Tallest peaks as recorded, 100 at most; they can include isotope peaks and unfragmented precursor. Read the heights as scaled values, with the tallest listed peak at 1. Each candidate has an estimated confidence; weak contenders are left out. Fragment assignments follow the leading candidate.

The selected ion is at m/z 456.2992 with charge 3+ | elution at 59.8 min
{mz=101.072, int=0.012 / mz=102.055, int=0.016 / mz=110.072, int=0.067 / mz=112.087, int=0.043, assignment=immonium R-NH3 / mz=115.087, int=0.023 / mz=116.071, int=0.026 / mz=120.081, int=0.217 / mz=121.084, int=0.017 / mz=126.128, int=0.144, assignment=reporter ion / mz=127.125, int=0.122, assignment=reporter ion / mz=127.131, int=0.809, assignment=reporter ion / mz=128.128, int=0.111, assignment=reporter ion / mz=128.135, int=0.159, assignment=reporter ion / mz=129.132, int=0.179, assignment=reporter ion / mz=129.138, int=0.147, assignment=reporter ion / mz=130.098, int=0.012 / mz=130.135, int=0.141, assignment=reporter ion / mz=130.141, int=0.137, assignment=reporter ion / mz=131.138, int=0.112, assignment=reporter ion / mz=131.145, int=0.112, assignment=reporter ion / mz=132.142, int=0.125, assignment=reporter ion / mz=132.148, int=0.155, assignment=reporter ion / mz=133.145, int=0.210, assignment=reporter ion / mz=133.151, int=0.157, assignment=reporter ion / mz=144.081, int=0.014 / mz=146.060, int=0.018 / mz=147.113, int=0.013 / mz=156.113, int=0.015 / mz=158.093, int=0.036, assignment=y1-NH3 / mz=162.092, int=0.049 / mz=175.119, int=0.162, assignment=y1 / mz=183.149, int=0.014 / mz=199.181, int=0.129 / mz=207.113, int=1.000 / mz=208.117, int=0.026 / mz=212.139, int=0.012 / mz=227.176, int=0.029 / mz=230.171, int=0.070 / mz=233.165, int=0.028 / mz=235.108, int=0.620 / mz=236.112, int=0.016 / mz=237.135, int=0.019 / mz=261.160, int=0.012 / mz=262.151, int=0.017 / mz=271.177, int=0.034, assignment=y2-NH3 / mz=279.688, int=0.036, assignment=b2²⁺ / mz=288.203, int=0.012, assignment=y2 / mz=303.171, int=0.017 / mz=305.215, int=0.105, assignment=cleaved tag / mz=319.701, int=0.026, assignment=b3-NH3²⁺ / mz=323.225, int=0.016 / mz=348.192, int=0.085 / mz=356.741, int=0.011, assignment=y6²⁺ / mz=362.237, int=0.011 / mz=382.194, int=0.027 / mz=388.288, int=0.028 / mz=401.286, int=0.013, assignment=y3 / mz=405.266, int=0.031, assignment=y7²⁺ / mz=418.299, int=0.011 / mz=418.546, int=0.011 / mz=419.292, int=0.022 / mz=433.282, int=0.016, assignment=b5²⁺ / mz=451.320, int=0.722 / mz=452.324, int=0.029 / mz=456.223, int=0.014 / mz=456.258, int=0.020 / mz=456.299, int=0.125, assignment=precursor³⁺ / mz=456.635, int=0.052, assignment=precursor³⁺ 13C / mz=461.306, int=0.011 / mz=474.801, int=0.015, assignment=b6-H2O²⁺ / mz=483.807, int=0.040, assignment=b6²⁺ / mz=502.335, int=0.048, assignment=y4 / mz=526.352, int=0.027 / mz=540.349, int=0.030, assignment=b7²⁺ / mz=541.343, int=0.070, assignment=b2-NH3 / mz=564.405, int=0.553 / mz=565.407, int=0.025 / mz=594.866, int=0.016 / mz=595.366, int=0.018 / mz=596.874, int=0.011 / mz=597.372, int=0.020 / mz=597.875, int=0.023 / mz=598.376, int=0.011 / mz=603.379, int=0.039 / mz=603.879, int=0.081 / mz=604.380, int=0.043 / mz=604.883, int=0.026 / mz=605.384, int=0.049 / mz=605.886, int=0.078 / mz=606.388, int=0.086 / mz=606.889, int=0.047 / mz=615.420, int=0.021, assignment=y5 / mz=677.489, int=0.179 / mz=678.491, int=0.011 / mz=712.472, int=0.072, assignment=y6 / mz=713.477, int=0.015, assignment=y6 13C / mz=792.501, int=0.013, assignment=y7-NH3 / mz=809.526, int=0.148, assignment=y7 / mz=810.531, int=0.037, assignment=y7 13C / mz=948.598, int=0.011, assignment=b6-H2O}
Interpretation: [TMTpro]-PRPPITLLR
P(correct): 0.99
PTMs: a TMTpro tag on the N-terminus
Molecular formula: C57[13C]7H112N16[15N]2O14
Monoisotopic mass: 1365.8781 Da
Intensity explained: 45%
Protein: Histone deacetylase complex subunit SAP130 (SAP130, Q9H0E3)
Position in protein: 893-901
Measured neutral mass: 1365.876 Da

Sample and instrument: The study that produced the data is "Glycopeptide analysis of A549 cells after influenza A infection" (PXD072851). The sample: organism: Homo sapiens; influenza A virus; strain: A549; material: cells; fraction: F14. Enzymatic digestion was performed using trypsin. Fragmentation was done with HCD.